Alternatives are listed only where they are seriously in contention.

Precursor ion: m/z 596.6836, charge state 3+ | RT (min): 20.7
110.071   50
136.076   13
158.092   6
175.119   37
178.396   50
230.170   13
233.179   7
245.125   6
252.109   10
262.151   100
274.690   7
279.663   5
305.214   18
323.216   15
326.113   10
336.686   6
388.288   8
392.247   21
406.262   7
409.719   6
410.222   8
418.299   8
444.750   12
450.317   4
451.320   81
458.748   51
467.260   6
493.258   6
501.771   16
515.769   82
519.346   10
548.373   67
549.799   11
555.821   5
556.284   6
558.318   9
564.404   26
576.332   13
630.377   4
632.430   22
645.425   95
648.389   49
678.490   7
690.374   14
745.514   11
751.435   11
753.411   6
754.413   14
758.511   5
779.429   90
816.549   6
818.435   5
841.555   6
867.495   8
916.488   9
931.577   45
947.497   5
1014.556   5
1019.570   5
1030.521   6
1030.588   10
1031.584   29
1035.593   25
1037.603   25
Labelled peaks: 645.43 [y3], 779.43 [b4], 515.77 [b6^2+], 451.32 [y1], 548.37 [y2], 458.75 [b5^2+], 110.07 [immonium H], 648.39 [b3], 305.21 [cleaved tag], 323.22 [y3^2+], 751.44 [a4], 519.35 [b2], 252.11 [HN internal], 916.49 [b5], 418.30 [b1], 274.69 [y2^2+], 758.51 [y4], 630.38 [b3-H2O]
Best hit: [TMTpro]-ITEMHNIPPK[TMTpro] 99%
Mods: a TMTpro tag on the N-terminus and a TMTpro tag on K10
Theoretical neutral mass: 1787.0261 Da
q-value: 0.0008
Source protein: Nuclear polyadenylated RNA-binding protein 3 (NAB3, P38996)
Organism: Saccharomyces cerevisiae
Stretches of unproven order: none

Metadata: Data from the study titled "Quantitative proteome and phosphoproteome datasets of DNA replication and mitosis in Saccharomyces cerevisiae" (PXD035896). Origin (species): Saccharomyces cerevisiae. Recorded for this sample: strain: W303; material: cells; genotype: wild type; medium: YEPD (yeast extract, peptone, glucose); method: TMT isobaric labelling. Proteins were cut into peptides with trypsin. These are HCD spectra.